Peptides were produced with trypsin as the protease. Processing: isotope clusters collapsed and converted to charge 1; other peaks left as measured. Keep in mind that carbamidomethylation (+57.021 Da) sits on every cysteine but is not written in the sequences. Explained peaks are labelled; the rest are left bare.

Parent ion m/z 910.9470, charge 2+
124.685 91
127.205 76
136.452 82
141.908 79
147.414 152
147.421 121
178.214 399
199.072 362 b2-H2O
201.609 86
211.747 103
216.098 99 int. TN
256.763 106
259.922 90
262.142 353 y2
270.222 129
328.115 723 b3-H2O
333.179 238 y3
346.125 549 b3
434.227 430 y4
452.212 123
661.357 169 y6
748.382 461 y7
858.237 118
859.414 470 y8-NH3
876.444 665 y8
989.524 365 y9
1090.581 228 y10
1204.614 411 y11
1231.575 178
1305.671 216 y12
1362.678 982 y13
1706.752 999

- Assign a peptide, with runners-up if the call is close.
  ESELGTNTIQSNLTADK
Probability: 99%